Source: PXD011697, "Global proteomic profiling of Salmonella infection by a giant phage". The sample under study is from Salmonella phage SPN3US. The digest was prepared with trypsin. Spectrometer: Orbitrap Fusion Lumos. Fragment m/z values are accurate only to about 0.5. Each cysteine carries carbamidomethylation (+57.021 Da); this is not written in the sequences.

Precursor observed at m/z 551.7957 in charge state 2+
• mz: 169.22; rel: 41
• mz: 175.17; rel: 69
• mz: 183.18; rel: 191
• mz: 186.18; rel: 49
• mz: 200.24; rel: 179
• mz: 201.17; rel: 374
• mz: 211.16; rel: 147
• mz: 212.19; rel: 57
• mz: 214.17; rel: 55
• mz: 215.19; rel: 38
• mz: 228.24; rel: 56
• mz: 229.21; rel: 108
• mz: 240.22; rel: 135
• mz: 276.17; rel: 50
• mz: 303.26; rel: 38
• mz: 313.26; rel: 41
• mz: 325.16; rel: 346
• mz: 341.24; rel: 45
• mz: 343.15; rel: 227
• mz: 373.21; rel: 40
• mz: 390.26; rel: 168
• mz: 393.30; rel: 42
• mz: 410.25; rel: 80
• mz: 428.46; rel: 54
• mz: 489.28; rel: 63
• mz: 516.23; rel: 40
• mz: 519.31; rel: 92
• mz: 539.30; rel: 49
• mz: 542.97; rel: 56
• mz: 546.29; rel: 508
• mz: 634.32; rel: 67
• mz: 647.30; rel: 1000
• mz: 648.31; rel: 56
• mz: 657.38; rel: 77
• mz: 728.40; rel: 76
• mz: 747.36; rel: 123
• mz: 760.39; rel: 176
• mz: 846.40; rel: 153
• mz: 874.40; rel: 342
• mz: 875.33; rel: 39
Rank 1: EVNITGVSGAR, 0.99
Mods: none | Calculated mass: 1101.5778 Da | Explained intensity: 69% | Bond coverage: 8 of 10 | From protein: DNA-directed RNA polymerase (SPN3US_0034, G5DEC7) | Protein positions: 15-25 | Observed mass: 1101.577 Da | Residues the ladder does not order: E1-V2, G9-A10
Fragment ions: 175.17 is y1; 303.26 is y3; 390.26 is y4; 489.28 is y5; 546.29 is y6; 647.30 is y7; 760.39 is y8; 874.40 is y9; 229.21 is b2; 343.15 is b3; 373.21 is y4-NH3; 211.16 is b2-H2O; 325.16 is b3-H2O; 539.30 is b5-H2O; 201.17 is a2; 542.97 is p-H2O^2; 648.31 is y7 iso1; 875.33 is y9 iso1